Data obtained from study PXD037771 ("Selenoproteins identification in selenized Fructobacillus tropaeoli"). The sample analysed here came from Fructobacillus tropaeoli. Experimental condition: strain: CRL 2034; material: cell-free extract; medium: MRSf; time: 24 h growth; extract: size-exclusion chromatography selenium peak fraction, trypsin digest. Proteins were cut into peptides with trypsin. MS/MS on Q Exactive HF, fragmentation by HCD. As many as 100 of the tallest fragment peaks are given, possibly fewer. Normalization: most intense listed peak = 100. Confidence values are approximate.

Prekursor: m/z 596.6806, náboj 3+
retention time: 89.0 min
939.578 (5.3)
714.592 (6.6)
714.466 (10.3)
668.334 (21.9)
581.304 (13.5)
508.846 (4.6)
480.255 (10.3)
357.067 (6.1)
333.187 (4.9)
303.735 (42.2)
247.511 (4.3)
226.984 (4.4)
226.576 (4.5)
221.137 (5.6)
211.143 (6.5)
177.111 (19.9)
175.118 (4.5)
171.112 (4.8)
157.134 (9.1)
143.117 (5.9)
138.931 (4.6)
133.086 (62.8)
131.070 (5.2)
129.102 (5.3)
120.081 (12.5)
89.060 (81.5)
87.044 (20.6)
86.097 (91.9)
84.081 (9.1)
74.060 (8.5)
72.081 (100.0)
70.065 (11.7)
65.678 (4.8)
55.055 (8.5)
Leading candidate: IPILTEVAVALSTFTGR - probable
Theoretical neutral mass: 1787.0193 Da
Precursor error: +0.4 ppm
Share of listed intensity explained: 48%
Cleavages seen: 6 of 16
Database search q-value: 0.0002
Species: Fructobacillus tropaeoli
Neutral mass: 1787.020 Da
Matched peaks: 175.12 [y1], 333.19 [y3], 480.26 [y4], 581.30 [y5], 668.33 [y6], 211.14 [b2], 143.12 [int VA-CO], 171.11 [int VA], 70.07 [imm P], 72.08 [imm V], 74.06 [imm T], 86.10 [imm L/I], 120.08 [imm F]